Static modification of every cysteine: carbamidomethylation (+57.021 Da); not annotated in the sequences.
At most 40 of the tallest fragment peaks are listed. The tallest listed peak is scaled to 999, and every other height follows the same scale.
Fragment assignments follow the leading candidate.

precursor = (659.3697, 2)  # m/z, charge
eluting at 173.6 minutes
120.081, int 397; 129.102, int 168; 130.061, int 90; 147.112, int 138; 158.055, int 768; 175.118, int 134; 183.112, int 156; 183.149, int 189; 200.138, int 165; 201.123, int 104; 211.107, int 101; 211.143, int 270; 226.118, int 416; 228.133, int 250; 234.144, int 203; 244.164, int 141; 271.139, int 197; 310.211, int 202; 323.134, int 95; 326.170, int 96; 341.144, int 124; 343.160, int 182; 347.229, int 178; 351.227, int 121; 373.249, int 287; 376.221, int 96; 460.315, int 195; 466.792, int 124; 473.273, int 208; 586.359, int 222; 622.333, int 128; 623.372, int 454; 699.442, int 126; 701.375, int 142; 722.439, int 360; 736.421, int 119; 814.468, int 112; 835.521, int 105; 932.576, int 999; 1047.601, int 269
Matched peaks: 147.112 [y1+]; 234.144 [y2+]; 347.229 [y3+]; 460.315 [y4+]; 623.372 [y5+]; 722.439 [y6+]; 835.521 [y7+]; 932.576 [y8+]; 466.792 [y8++]; 1047.601 [y9+]; 158.055 [b1+]; 271.139 [b2+]; 129.102 [y1-H2O+]; 130.061 [a1+]; 183.112 [int(LS-H2O)]; 183.149 [int(PL-CO)]; 201.123 [int(LS)]; 211.143 [int(PL)]; 310.211 [int(PLV)]; 326.170 [int(LDP)]; 376.221 [int(LVY)]; 473.273 [int(PLVY)]; 586.359 [int(PLVYL)]; 699.442 [int(PLVYLL)]
Leading candidate: [Carbamyl]-NLDPLVYLLSK [secure]
Modified residues: carbamylation on the N-terminus | Calculated mass: 1316.7340 Da | Error: -6.9 ppm | Explained intensity: 67% | Bond coverage: 10 of 10 | Protein: Gamma-tubulin complex component 2 (TUBGCP2, Q9BSJ2) | Species: Homo sapiens | Order not shown by the fragments: none

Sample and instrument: In terms of species, the sample is from Homo sapiens. Recorded for this sample: run type: fraction series; strain: HEK293; material: cells; dose: 1 mg peptide; fraction: 01. Proteolysis: trypsin. Precursors were fragmented using HCD.